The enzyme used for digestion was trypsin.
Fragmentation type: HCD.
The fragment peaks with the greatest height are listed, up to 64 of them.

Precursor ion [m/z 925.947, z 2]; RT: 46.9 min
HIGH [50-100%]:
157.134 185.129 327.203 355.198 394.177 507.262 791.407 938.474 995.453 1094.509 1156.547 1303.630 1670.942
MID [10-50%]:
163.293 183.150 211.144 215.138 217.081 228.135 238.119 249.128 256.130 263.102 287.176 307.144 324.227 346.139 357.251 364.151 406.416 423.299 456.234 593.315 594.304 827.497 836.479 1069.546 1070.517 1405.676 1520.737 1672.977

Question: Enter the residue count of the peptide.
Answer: Number of residues: 16.

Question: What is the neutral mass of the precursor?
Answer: With 1.00728 as the proton mass, (m/z − 1.00728) × 2 = 1849.879 Da.

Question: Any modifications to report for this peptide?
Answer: Yes. Mods: carbamidomethylation on C15.

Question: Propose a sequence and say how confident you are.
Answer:
#1 ALFDTFSMFGNILSC[Carbamidomethyl]K, probability 0.99

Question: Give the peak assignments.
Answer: a2 (157.134); b2 (185.129); y2 (307.144); FDT-18 internal (346.139); FDT internal (364.151); y3 (394.177); y4 (507.262); y7 (791.407); y8 (938.474); y10 (1156.547); y11 (1303.630)
Probable second peptide in the scan: HLDNLSEADVLELNIPTGVPLVYELDENLKPIK/4 at m/z 926.00, with y3 (357.251); b9 (995.453); b10 (1094.509); y14 (1670.942)